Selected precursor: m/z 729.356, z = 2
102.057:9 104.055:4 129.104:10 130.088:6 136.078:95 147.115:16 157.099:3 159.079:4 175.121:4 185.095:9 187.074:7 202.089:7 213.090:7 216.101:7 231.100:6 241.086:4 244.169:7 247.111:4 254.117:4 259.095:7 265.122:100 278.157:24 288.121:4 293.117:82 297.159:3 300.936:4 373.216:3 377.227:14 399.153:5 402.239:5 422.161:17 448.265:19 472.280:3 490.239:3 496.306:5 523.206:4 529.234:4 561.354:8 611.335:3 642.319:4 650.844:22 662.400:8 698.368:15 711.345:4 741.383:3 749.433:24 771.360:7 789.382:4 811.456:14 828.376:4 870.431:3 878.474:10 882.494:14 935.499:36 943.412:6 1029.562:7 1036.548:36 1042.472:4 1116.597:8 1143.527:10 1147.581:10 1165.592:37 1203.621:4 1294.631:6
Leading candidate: YEETGESTLAVMK
Estimated confidence: confident
Modifications: none
Bond coverage: 12 of 12
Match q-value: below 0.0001
Precursor neutral mass: 1456.697 Da
Peak annotations:
102.06: imm. E
104.06: imm. M
129.10: y1-H2O
130.09: y1-NH3
136.08: imm. Y
147.12: y1
159.08: int(TG)
187.07: int(GE)
213.09: int(ET-H2O)
231.10: int(ET)
241.09: int(EE-H2O)
259.10: int(EE)
265.12: a2
278.16: y2
288.12: int(ETG)
293.12: b2
373.22: int(STLA)
377.23: y3
422.16: b3
448.27: y4
523.21: b4
561.35: y5
662.40: y6
749.43: y7
878.47: y8
935.50: y9
1036.55: y10
1147.58: y11-H2O
1165.59: y11
1294.63: y12

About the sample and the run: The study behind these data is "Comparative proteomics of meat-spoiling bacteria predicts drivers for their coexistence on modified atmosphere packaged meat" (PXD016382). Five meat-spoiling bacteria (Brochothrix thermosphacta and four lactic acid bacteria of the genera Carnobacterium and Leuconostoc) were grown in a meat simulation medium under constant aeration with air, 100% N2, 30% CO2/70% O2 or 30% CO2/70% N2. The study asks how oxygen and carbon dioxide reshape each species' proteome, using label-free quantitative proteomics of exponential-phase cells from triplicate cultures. Conditions of this sample: material: bacterial cells; medium: meat simulation medium; time: exponential growth phase. Proteins were subjected to digestion with trypsin. The spectra come from Q Exactive HF-X, and fragmentation was by HCD.